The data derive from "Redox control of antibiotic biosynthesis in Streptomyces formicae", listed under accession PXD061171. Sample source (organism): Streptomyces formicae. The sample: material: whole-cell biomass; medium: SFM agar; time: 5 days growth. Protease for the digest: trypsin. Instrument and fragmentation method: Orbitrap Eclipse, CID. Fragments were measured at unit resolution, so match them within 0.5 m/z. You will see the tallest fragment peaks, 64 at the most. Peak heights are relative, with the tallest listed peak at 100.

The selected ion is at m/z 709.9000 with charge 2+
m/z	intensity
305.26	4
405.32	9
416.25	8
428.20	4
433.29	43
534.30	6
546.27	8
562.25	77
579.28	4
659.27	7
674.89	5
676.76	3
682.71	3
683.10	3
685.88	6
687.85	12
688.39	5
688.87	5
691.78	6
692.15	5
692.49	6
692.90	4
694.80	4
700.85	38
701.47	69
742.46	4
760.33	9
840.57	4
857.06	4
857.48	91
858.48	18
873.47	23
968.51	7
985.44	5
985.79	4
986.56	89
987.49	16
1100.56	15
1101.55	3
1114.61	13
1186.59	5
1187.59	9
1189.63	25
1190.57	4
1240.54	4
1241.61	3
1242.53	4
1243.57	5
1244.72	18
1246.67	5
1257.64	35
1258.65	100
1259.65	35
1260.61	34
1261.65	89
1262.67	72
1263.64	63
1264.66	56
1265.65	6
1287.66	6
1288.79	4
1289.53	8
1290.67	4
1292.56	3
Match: (+304.21)-QEPTLINGSR 65%; (+304.21)-QEPTIINGSR 30%
Annotated peaks for the first candidate:
m/z 405.32: a1
m/z 416.25: y4-NH3
m/z 433.29: b1 or y4
m/z 534.30: a2
m/z 546.27: y5
m/z 562.25: b2
m/z 700.85: precursor-H2O²⁺
m/z 760.33: b4 or y7
m/z 857.48: y8
m/z 858.48: y8 isotope
m/z 873.47: b5
m/z 986.56: y9 or b6
m/z 1100.56: b7
m/z 1101.55: b7 isotope
m/z 1244.72: b9